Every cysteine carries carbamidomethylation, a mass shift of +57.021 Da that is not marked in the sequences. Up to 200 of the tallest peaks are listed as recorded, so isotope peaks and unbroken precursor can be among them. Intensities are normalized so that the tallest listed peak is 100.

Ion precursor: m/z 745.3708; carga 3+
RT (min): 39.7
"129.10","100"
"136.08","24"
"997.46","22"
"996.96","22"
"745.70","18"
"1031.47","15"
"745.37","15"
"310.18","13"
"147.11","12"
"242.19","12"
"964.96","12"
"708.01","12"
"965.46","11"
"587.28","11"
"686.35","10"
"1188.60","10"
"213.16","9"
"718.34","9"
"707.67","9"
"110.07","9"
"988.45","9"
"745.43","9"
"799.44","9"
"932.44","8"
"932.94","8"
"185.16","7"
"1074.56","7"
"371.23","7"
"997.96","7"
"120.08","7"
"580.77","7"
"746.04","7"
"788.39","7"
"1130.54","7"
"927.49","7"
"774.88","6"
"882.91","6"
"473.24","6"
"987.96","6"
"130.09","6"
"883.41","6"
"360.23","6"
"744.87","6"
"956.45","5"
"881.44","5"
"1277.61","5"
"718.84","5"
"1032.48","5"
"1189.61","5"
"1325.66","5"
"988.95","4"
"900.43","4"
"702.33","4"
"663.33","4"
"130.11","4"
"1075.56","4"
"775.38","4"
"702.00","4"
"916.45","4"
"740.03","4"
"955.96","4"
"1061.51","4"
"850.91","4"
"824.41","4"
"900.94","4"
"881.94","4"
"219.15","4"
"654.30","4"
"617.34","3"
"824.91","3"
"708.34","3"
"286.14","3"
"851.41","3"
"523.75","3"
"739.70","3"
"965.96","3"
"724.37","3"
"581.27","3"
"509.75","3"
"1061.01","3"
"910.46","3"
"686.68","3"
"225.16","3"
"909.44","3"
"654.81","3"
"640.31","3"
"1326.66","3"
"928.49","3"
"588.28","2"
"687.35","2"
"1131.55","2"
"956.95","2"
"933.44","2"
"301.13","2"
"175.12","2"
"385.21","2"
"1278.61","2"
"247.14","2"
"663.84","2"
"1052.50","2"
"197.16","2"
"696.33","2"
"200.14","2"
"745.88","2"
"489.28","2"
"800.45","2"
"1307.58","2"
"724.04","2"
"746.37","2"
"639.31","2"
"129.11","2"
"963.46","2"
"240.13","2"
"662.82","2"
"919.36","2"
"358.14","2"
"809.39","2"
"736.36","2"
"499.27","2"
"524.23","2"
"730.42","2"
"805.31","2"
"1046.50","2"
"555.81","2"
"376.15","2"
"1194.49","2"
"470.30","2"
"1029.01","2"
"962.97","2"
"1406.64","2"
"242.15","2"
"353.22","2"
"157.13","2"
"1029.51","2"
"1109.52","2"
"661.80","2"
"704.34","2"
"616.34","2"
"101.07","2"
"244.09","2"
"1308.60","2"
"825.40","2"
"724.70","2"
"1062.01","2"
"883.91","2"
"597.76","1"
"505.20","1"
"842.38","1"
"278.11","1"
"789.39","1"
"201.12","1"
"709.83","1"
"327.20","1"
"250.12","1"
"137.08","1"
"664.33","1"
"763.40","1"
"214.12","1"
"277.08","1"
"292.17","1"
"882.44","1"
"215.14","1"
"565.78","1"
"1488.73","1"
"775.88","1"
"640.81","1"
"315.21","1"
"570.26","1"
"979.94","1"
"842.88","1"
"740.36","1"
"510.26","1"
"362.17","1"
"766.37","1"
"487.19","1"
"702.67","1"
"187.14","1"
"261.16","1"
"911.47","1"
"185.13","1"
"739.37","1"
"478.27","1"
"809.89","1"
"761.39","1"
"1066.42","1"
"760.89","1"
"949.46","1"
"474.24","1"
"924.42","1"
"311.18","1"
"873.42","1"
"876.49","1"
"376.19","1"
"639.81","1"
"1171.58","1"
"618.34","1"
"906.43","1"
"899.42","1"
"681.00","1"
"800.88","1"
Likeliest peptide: LKEVM[+15.9949]EYHNFQLVNYYK (secure)
Mods: oxidation on M5
Matched intensity: 76%
Cleavages seen: 16 of 16
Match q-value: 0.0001
Observed mass: 2233.091 Da
Peak identities:
Imm-Q 101.07
Imm-H 110.07
Imm-F 120.08
y1-H2O 129.10
y1-NH3 130.09
y1-H2O 13C 130.11
Imm-Y 136.08
Imm-Y 13C 137.08
y1 147.11
LV-CO internal 185.16
LV internal 213.16
VN internal 214.12
b2-NH3 225.16
QL internal 242.15
b2 242.19
NY-CO internal 250.12
M[+15.9949]E internal 277.08
NY internal 278.11
y2-H2O 292.17
YH internal 301.13
y2 310.18
y2 13C 311.18
LVN internal 327.20
b3-H2O 353.22
EVM[+15.9949]-H2O internal 358.14
b3 371.23
EVM[+15.9949] internal 376.15
b4 470.30
y3 473.24
y3 13C 474.24
EVM[+15.9949]E internal 505.20
b8 2+ 523.75
y4-NH3 570.26
b9 2+ 580.77
b9 2+ 13C 581.27
y4 587.28
y4 13C 588.28
b5 617.34
b5 13C 618.34
b10 2+ 654.30
b10 2+ 13C 654.81
y10 2+ 663.33
y10 2+ 13C 663.84
y5 686.35
y5 13C 687.35
y16 3+ 707.67
y16 3+ 13C 708.01
y16 3+ 13C2 708.34
b11-NH3 2+ 709.83
b11 2+ 718.34
b11 2+ 13C 718.84
prec-CH4SO 3+ 724.04
prec-CH4SO 3+ 13C 724.37
prec-CH4SO 3+ 13C2 724.70
prec-H2O 3+ 739.37
prec-NH3 3+ 739.70
prec-NH3 3+ 13C 740.03
prec-NH3 3+ 13C2 740.36
prec 3+ 745.37
prec 3+ 13C 745.70
prec 3+ 13C2 746.04
prec 3+ 13C3 746.37
b12-NH3 2+ 766.37
b12 2+ 774.88
b12 2+ 13C 775.38
b12 2+ 13C2 775.88
y6 799.44
y12-NH3 2+ 800.88
y12 2+ 809.39
y12 2+ 13C 809.89
b13 2+ 824.41
b13 2+ 13C 824.91
y13-CH4SO 2+ 850.91
y13-CH4SO 2+ 13C 851.41
b14 2+ 881.44
b14 2+ 13C 881.94
b14 2+ 13C2 882.44
y13 2+ 882.91
y13 2+ 13C 883.41
y13 2+ 13C2 883.91
b7 909.44
y7-NH3 910.46
y7-NH3 13C 911.47
y7 927.49
y7 13C 928.49
y14 2+ 932.44
y14 2+ 13C 932.94
y14 2+ 13C2 933.44
b15 2+ 962.97
b15 2+ 13C 963.46
y15-CH4SO 2+ 964.96
y15-CH4SO 2+ 13C 965.46
y15-CH4SO 2+ 13C2 965.96
y15-H2O 2+ 987.96
y15-NH3 2+ 988.45
y15-NH3 2+ 13C 988.95
y15 2+ 996.96
y15 2+ 13C 997.46
y15 2+ 13C2 997.96
y16-CH4SO 2+ 1029.01
y16-CH4SO 2+ 13C 1029.51
b8 1046.50
y16-NH3 2+ 1052.50
y16 2+ 1061.01
y16 2+ 13C 1061.51
y16 2+ 13C2 1062.01
y8 1074.56
y8 13C 1075.56
y9-NH3 1171.58
y9 1188.60
y9 13C 1189.61
y10 1325.66
y10 13C 1326.66
y11 1488.73

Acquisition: For digestion, trypsin was used. Instrument used: Orbitrap Exploris 480. Fragmentation used: HCD.